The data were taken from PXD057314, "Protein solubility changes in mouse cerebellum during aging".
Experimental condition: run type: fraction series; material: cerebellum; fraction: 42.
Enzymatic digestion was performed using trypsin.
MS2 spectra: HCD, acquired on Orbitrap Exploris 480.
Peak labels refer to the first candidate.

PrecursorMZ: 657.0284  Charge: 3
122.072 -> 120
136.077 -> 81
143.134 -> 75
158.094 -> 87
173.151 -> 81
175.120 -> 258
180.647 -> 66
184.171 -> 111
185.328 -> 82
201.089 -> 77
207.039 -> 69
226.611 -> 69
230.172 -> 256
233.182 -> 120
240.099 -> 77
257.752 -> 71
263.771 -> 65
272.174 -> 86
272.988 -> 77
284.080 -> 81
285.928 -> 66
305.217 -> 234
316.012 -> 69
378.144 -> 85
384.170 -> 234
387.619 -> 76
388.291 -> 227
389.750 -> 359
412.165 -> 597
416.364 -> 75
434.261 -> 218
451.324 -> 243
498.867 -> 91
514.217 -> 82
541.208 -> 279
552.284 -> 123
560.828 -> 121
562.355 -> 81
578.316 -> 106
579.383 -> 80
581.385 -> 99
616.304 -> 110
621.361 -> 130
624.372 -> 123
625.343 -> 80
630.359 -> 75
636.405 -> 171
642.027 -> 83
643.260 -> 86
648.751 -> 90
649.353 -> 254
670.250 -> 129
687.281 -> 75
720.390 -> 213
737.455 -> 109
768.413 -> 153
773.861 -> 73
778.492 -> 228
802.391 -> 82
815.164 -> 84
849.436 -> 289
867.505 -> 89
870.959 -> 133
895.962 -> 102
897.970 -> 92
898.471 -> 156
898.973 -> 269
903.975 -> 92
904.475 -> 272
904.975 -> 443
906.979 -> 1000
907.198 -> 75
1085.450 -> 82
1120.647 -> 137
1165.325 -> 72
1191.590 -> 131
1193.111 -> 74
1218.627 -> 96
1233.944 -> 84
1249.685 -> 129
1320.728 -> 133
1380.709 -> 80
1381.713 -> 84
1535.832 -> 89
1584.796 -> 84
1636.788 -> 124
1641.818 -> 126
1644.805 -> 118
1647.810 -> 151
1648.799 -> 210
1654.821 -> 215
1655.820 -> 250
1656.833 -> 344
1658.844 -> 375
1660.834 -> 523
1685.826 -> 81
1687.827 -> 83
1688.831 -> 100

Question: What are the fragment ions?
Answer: 175.120 is y1 +R; 778.492 is y4 +NK(+304.21)G; 389.750 is y4++; 1120.647 is y7 +QVD; 560.828 is y7++; 1249.685 is y8 +E; 1320.728 is y9 +A; 1535.832 is y12 +SGA; 768.413 is y12++; 434.261 is b1 +(+304.21)-E; 578.316 is b3 +SG; 649.353 is b4 +A; 720.390 is b5 +A; 849.436 is b6 +E; 1191.590 is b9 +QVD; 158.094 is y1-NH3; 621.361 is a4; 305.217 is intact tag

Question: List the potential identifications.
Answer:
* (+304.21)-ESGAAEQVDNK(+304.21)GR | 99%